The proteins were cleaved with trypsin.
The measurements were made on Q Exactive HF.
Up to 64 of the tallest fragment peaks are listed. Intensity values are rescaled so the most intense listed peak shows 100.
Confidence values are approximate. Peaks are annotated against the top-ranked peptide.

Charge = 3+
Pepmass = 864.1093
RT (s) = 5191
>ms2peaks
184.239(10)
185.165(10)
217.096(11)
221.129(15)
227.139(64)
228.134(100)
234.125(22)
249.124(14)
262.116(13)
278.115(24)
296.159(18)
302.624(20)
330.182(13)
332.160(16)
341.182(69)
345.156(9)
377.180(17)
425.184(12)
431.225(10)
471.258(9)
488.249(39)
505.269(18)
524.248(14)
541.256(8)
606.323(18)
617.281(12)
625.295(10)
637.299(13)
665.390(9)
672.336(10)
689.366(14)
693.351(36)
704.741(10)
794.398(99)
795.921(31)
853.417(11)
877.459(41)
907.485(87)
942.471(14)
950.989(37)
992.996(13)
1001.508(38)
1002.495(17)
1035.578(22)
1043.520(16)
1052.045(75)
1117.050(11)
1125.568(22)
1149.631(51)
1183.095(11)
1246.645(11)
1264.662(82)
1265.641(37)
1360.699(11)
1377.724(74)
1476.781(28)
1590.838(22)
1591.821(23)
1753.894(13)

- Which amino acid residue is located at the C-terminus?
  Arginine (R)

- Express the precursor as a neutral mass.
  Result 2589.306 Da; calc: (m/z − 1.00728) × 3.

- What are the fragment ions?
    221.129 FT-CO internal
  227.139 b_2
  228.134 LN internal
  234.125 NF-CO internal
  249.124 FT internal
  262.116 NF internal
  278.115 YN internal
  341.182 b_3
  377.180 YNV internal
  425.184 FYN internal
  471.258 IDNK internal
  488.249 b_4
  505.269 y_4
  524.248 FYNV internal
  606.323 y_5
  672.336 b_6-H2O
  689.366 y_12^2
  693.351 y_6
  794.398 y_7
  795.921 y_14^2
  877.459 y_15^2
  907.485 y_8
  942.471 y_16-NH3^2
  950.989 y_16^2
  992.996 b_17^2
  1001.508 y_17^2
  1035.578 y_9
  1043.520 b_18^2
  1052.045 y_18^2
  1117.050 y_19-NH3^2
  1125.568 y_19^2
  1149.631 y_10
  1246.645 y_11-H2O
  1264.662 y_11
  1360.699 y_12-NH3
  1377.724 y_12
  1476.781 y_13
  1590.838 y_14
  1753.894 y_15

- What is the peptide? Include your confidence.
  1. [Acetyl]-ALNFTTFYNVIDNKLTSTTQTR: 0.99